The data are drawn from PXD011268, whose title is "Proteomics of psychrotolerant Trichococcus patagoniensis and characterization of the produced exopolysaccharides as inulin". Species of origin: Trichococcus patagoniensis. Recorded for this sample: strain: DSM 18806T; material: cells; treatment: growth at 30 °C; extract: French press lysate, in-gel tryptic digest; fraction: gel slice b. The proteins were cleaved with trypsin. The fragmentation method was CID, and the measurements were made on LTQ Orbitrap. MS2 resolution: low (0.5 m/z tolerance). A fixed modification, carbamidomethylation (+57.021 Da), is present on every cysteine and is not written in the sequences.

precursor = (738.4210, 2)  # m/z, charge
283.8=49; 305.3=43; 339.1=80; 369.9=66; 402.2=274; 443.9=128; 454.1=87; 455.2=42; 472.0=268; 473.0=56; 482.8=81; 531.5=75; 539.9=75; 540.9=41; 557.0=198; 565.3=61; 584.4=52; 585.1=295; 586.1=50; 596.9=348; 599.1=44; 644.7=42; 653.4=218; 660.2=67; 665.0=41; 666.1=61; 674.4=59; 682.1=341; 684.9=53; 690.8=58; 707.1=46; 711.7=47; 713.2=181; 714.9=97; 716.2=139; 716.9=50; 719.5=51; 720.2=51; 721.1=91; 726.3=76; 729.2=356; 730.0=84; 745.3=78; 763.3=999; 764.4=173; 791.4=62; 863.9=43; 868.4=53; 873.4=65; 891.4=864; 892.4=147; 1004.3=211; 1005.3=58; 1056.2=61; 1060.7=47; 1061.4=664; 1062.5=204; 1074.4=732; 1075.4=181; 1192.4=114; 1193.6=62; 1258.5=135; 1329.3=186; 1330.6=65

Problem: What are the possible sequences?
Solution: IGLMGIKPTYPSAK
Conf.: 99%

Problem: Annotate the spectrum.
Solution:
402.2  y(4)
666.1  y(6)
763.3  y(7)
891.4  y(8)
1004.3  y(9)
1061.4  y(10)
1192.4  y(11)
596.9  y(11)^2+
653.4  y(12)^2+
682.1  y(13)^2+
472.0  b(5)
585.1  b(6)
713.2  b(7)
1074.4  b(10)
1258.5  b(12)
1329.3  b(13)
745.3  y(7)-18
873.4  y(8)-18
454.1  b(5)-18
557.0  a(6)
729.2  precursor-18^2+
473.0  b(5) 13C
586.1  b(6) 13C
764.4  y(7) 13C
892.4  y(8) 13C
1005.3  y(9) 13C
1062.5  y(10) 13C
1075.4  b(10) 13C
1193.6  y(11) 13C